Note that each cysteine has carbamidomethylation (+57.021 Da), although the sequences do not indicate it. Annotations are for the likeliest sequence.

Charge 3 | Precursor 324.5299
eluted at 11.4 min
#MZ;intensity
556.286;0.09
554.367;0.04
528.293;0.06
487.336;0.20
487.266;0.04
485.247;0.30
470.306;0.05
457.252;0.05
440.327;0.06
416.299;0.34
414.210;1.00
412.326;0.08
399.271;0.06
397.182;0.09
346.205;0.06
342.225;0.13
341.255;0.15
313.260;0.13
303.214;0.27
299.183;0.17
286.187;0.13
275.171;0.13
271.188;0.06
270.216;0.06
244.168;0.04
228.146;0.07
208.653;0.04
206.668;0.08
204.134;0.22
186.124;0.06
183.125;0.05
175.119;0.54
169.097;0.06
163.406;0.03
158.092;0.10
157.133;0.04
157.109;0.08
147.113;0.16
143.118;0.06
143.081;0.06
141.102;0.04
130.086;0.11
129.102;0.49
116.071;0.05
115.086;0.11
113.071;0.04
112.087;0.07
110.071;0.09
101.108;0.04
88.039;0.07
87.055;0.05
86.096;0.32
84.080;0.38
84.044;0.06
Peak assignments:
m/z 175.12: y1+
m/z 303.21: y2+
m/z 416.30: y3+
m/z 208.65: y3++
m/z 487.34: y4+
m/z 244.17: y4++
m/z 228.15: b2+
m/z 299.18: b3+
m/z 414.21: b4+
m/z 485.25: b5+
m/z 556.29: b6+
m/z 157.11: y1-H2O+
m/z 158.09: y1-NH3+
m/z 286.19: y2-NH3+
m/z 399.27: y3-NH3+
m/z 470.31: y4-NH3+
m/z 397.18: b4-NH3+
m/z 271.19: a3+
m/z 457.25: a5+
m/z 528.29: a6+
m/z 115.09: internal AA-CO
m/z 143.08: internal AA
m/z 84.08: imm. K-NH3
m/z 86.10: imm. L/I
m/z 88.04: imm. D
m/z 101.11: imm. K
m/z 112.09: imm. R-NH3
Plausible peptides:
1. RAADAALKR (very strong)
Modifications: none; Elemental formula: C40H74N16O12; Error: +0.7 ppm; Explained intensity: 65%; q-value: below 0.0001; Observed mass: 970.568 Da

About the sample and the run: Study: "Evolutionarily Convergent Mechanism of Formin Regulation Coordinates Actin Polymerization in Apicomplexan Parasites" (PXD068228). The biological source of the sample is Toxoplasma gondii ME49. The sample: strain: ME49; extract: in-gel tryptic digest. The enzyme used for digestion was trypsin. The mass spectrometer was Orbitrap Eclipse.